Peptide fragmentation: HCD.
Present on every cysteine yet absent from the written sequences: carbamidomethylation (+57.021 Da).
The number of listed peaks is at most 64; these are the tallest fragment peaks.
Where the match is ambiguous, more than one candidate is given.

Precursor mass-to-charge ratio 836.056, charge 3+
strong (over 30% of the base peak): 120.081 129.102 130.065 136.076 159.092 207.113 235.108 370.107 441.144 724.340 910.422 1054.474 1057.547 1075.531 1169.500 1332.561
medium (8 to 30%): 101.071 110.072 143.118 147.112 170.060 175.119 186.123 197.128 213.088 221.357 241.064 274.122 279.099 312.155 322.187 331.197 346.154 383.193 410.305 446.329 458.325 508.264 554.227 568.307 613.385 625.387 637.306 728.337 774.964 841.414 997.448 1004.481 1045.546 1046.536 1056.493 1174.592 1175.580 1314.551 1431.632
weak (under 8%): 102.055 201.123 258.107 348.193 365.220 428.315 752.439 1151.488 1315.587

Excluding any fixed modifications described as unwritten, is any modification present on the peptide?
No, there is none to report.

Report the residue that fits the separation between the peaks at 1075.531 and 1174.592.
With a residue mass of 99.068, valine (V) matches the gap of 99.061.

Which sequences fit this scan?
1. AYLCGKPDVAVYDGSWSEWFR | confident, 99%

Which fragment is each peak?
imm(E) 102.055
imm(F) 120.081
imm(Y) 136.076
imm(W) 159.092
y1 175.119
internal GK 186.123
a2 207.113
internal PD 213.088
b2 235.108
internal LC 274.122
internal YD 279.099
internal PDV 312.155
y2 322.187
internal CGK 346.154
b3 348.193
internal PDVA 383.193
y3 508.264
y4 637.306
y5 724.340
y6 910.422
y7 997.448
b9 1004.481
y8 1054.474
b10 1075.531
y9-H2O 1151.488
y9 1169.500
b11 1174.592
y10-H2O 1314.551
y10 1332.561
y11 1431.632

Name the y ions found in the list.
y1, y2, y3, y4, y5, y6, y7, y8, y9, y10 and y11.

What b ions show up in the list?
b2, b3, b9, b10 and b11.

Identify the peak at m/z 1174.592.
Ion: b11. m/z: 1174.592. Corresponds to the first 11 residues (AYLCGKPDVAV), charge 1+.

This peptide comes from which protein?
Thiosulfate sulfurtransferase (TST, Q16762), residues 261 to 281.